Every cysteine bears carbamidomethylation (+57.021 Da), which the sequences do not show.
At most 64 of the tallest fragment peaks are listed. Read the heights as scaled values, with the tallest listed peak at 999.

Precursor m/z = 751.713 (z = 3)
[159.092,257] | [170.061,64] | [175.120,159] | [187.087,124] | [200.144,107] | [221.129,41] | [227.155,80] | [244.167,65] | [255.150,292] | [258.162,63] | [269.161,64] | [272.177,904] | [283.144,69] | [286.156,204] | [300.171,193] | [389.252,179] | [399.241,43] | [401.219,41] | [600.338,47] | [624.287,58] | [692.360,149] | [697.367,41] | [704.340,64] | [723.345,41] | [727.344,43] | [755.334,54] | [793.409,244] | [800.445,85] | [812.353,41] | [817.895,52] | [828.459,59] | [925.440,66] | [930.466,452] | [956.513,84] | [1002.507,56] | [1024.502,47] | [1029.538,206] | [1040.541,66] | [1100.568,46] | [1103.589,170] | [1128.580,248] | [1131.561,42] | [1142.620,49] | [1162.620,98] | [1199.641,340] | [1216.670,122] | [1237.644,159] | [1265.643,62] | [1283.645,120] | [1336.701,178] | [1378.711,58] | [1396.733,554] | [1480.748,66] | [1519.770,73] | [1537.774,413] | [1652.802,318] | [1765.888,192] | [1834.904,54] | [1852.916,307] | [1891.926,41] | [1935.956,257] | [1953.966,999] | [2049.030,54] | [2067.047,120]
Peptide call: WITSLDGSGHGLVHTSTDTLR (99%)
PTMs: none | Calculated monoisotopic mass: 2252.1186 Da | Intensity explained: 63% | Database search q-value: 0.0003 | Protein: DUF5107 domain-containing protein (SRIMR7_07075, A0ABY3YV89) | Taxon: Streptomyces rimosus | Residues whose order the peaks leave open: S16-D18, T19-L20
Assigned peaks:
159.092 W immonium
175.120 y1
272.177 a2
300.171 b2
389.252 y3
401.219 b3
692.360 y6
697.367 y13^2
793.409 y7
817.895 y16-H2O^2
930.466 y8
1029.538 y9
1142.620 y10
1199.641 y11
1336.701 y12
1480.748 y14
1519.770 y15-H2O
1537.774 y15
1652.802 y16
1765.888 y17
1834.904 y18-H2O
1852.916 y18
1935.956 y19-H2O
1953.966 y19
2049.030 y20-H2O
2067.047 y20

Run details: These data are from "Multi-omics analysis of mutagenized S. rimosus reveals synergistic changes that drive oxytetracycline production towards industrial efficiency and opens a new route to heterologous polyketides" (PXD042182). The sample material stems from Streptomyces rimosus subsp. rimosus. The proteins had been digested by trypsin. Tandem mass spectra were obtained on Q Exactive HF. The peak lists were processed by MaxQuant, which moves fragments of known charge to their 1+ m/z.